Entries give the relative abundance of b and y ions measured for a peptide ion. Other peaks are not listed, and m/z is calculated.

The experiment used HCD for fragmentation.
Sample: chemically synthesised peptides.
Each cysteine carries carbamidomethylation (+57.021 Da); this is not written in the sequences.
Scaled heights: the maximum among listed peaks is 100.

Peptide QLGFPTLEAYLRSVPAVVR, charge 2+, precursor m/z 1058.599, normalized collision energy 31
175.119	100	y1
242.150	25	b2
274.187	7	y2
299.171	23	b3
373.256	4	y3
446.240	20	b4
541.346	36	y5
615.870	54	y11^2
640.414	11	y6
727.446	23	y7
736.933	6	y13^2
788.430	2	b14^2
835.983	23	y15^2
909.517	7	y16^2
938.028	13	y17^2
994.570	3	y18^2
996.631	2	y9
1230.732	10	y11
1389.753	3	b12
1575.853	3	b14

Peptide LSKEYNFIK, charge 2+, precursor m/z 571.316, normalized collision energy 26
147.113	26	y1
201.123	14	b2
260.197	9	y2
329.218	5	b3
368.187	1	b6^2
407.265	4	y3
441.721	4	b7^2
458.261	13	b4
471.258	93	y7^2
514.774	100	y8^2
521.308	8	y4
621.324	2	b5
684.372	33	y5
735.367	6	b6
813.414	71	y6
882.436	23	b7
941.509	37	y7
995.520	14	b8
1028.541	24	y8

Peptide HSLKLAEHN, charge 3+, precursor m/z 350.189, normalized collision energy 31
133.061	16	y1
225.098	100	b2
270.120	56	y2
338.182	28	b3
390.224	9	b7^2
399.162	14	y3
458.754	13	b8^2
466.277	18	b4
470.199	55	y4
583.283	20	y5

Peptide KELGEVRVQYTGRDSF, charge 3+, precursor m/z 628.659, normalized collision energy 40
166.086	39	y1
253.118	19	y2
258.145	19	b2
371.229	11	b3
581.268	14	y5
614.807	6	y10^2
656.361	3	b6
664.341	72	y11^2
682.315	22	y6
728.863	6	y12^2
757.373	58	y13^2
813.915	100	y14^2
845.379	25	y7
878.437	75	y15^2
973.437	22	y8
1072.506	28	y9

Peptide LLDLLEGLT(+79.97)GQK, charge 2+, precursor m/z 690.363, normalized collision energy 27
147.113	23	y1
227.175	46	b2
332.193	16	y3
342.202	100	b3
455.286	46	b4
568.370	21	b5
633.821	15	y11^2
683.312	50	y6
812.355	57	y7
925.439	76	y8
1038.523	34	y9
1153.550	90	y10

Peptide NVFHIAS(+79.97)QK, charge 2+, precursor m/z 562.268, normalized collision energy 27
147.113	55	y1
214.119	100	b2
275.171	10	y2
361.187	24	b3
382.179	10	y6^2
455.713	41	y7^2
498.246	42	b4
611.330	39	b5
626.291	13	y5
682.367	22	b6
763.350	28	y6
910.418	77	y7

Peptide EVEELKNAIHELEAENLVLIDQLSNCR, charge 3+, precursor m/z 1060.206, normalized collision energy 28
175.119	5	y1
229.118	6	b2
335.150	10	y2
358.161	5	b3
449.193	15	y3
487.203	11	b4
536.225	37	y4
559.785	3	y9^2
582.306	5	b10^2
600.288	8	b5
609.319	2	y10^2
646.828	15	b11^2
649.309	16	y5
703.370	9	b12^2
728.383	2	b6
767.891	20	b13^2
777.367	31	y6
803.410	18	b14^2
842.425	2	b7
867.931	26	b15^2
892.394	79	y7
913.463	4	b8
924.952	51	b16^2
981.494	64	b17^2
1005.478	73	y8
1008.507	8	y17^2
1026.547	8	b9
1031.029	44	b18^2
1077.036	5	y18^2
1087.571	25	b19^2
1118.562	100	y9
1144.113	9	b20^2
1163.605	5	b10
1201.626	6	b21^2
1217.631	51	y10
1226.118	2	y21^2
1265.655	3	b22^2
1290.166	2	y22^2
1292.648	3	b11
1322.197	4	b23^2
1330.715	10	y11
1346.708	2	y23^2
1405.732	4	b12
1444.758	10	y12
1475.751	1	y25^2
1534.775	3	b13
1573.800	5	y13
1605.812	2	b14
1644.837	5	y14
1734.854	2	b15
1773.880	2	y15

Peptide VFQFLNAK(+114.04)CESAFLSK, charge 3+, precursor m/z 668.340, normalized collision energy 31
147.113	18	y1
234.145	59	y2
247.144	43	b2
347.229	33	y3
375.203	46	b3
494.297	27	y4
522.271	9	b4
565.334	16	y5
592.292	30	y9^2
627.811	35	y10^2
652.366	41	y6
676.327	9	b10^2
684.832	50	y11^2
741.375	41	y12^2
749.398	4	b6
781.409	36	y7
814.909	68	y13^2
820.435	7	b7
878.938	30	y14^2
941.440	100	y8
952.472	25	y15^2
1183.578	28	y9
1254.615	18	y10
1351.646	4	b10
1368.658	17	y11
1481.742	5	y12

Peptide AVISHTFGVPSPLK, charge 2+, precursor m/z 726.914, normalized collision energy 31
147.113	26	y1
171.113	33	b2
260.197	7	y2
284.197	13	b3
357.250	70	y3
371.229	7	b4
444.282	11	y4
456.751	2	b9^2
505.277	2	b10^2
508.288	12	b5
541.334	100	y5
541.803	39	y10^2
548.793	1	b11^2
585.319	34	y11^2
609.336	22	b6
640.403	6	y6
641.861	35	y12^2
691.396	7	y13^2
697.424	26	y7
756.404	8	b7
813.425	23	b8
844.493	44	y8
912.494	55	b9
945.540	69	y9
1009.547	2	b10
1082.599	29	y10
1096.579	13	b11
1169.631	41	y11
1282.715	12	y12
1306.715	4	b13

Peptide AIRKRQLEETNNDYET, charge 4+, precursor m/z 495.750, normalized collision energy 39
120.066	100	y1
185.128	4	b2
249.108	2	y2
313.216	3	b5^2
332.542	1	b8^3
341.230	5	b3
377.246	8	b6^2
409.239	1	b10^3
433.788	7	b7^2
447.253	2	b11^3
469.325	1	b4
498.309	34	b8^2
523.609	1	b13^3
562.830	32	b9^2
613.354	9	b10^2
625.426	2	b5
670.376	34	b11^2
727.397	13	b12^2
784.911	49	b13^2
866.442	1	b14^2